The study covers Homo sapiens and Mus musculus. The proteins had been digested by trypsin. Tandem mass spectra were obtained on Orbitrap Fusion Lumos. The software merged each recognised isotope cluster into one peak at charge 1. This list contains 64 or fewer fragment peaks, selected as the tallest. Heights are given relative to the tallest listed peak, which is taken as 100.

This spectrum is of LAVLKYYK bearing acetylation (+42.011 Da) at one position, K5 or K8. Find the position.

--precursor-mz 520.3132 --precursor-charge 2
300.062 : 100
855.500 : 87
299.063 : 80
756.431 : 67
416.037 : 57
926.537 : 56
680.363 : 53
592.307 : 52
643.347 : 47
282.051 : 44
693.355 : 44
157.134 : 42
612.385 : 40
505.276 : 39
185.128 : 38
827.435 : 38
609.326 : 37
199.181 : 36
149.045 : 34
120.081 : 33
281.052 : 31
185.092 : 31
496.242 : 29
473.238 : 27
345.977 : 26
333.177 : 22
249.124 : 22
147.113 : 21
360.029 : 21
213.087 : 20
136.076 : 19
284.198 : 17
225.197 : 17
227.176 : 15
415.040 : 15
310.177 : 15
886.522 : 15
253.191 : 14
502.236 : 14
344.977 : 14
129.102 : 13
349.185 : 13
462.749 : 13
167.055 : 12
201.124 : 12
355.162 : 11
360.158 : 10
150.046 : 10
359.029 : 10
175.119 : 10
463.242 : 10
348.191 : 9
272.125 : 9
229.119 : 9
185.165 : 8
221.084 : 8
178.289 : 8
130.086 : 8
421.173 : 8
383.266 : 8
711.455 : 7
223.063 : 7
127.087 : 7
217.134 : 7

The signal assigned to y1 at 147.113, y2 at 310.177 and y3 at 473.238 is compatible with K5 and not with K8. Result: site K5, LAVLK[Acetyl]YYK.

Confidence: fairly high, 90%
Ions assigned:
147.11 y1
310.18 y2
473.24 y3
643.35 y4
756.43 y5
855.50 y6
926.54 y7
185.13 b2
284.20 b3
129.10 y1-H2O
130.09 y1-NH3
157.13 a2
383.27 VLK[Acetyl] internal
136.08 Y immonium